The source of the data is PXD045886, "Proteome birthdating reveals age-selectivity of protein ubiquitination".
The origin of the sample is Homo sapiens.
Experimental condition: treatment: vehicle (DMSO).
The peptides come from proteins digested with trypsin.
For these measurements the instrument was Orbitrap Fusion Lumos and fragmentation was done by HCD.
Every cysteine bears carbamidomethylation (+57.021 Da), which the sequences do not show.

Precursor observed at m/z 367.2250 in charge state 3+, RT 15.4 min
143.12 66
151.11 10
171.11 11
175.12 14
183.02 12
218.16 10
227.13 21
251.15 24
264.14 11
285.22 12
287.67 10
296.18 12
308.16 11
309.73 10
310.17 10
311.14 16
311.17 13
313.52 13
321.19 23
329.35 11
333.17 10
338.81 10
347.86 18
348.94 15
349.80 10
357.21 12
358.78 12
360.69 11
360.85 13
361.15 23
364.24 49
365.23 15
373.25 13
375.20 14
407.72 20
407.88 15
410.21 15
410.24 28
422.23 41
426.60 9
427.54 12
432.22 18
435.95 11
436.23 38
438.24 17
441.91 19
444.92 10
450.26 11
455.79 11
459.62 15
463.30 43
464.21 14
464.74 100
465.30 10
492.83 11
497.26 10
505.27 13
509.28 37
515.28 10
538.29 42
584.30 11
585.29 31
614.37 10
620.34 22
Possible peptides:
1. LHIVQVVCK[Label:2H(4)] (prob. 0.98)
Mods: a SILAC label on K9
Monoisotopic mass: 1098.6521 Da
Precursor mass error: +0.9 ppm
Share of listed intensity explained: 17%
Source protein: Chloride intracellular channel protein 1 (CLIC1, O00299)
Position in protein: 184-192
Taxon: Homo sapiens
Observed mass: 1098.653 Da
Ion assignments:
311.17 → y2
410.24 → y3
251.15 → b2
364.24 → b3
463.30 → b4
296.18 → b5^2+
620.34 → y5-NH3
287.67 → b5-NH3^2+